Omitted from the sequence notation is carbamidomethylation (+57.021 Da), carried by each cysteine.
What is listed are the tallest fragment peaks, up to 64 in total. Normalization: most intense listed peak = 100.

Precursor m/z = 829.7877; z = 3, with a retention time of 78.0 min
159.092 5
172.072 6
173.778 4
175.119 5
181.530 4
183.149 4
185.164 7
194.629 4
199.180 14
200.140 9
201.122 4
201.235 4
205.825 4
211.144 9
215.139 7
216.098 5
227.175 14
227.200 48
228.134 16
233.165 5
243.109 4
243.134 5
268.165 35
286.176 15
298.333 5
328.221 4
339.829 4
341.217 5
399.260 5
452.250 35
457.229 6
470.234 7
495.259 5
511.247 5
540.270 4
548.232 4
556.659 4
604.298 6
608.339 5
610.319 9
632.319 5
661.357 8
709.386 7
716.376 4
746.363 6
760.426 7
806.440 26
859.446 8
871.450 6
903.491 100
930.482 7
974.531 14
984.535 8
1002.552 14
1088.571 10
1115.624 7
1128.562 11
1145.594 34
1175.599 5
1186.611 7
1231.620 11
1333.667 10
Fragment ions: internal-GN (172.072) | internal-LL-CO (199.180) | internal-IN-CO (200.140) | internal-TL (215.139) | internal-TN (216.098) | internal-LL (227.175) | internal-IN (228.134) | internal-GNA (243.109) | internal-EL (243.134) | b3-H2O (268.165) | b3 (286.176) | internal-TLL (328.221) | internal-LIN (341.217) | b4 (399.260) | y8²⁺ (452.250) | internal-DVEL (457.229) | internal-PPTTN (511.247) | y5 (608.339) | internal-PPTTNV (610.319) | b6 (661.357) | y6 (709.386) | b7 (760.426) | y7 (806.440) | b8-H2O (871.450) | y8 (903.491) | y9 (974.531) | b9-H2O (984.535) | b9 (1002.552) | y10 (1088.571) | b10 (1115.624) | y11-NH3 (1128.562) | y11 (1145.594)
Potential peptides:
- ATLLFDVELINIGNAPPTTNVFK: 0.99
Mods: none
Chemical formula: C115H183N27O34
Precursor error: -0.3 ppm
Matched intensity: 68%
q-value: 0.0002
Measured neutral mass: 2486.341 Da

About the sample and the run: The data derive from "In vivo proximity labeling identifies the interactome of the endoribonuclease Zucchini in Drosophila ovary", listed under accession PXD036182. The sample originates from Drosophila melanogaster. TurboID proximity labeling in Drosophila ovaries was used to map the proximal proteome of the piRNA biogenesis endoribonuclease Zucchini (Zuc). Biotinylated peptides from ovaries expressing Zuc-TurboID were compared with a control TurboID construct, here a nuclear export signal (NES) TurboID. Recorded for this sample: material: ovary; extract: streptavidin-enriched biotinylated peptides. Proteins were proteolysed with trypsin. Which instrument and fragmentation? Orbitrap Eclipse and HCD.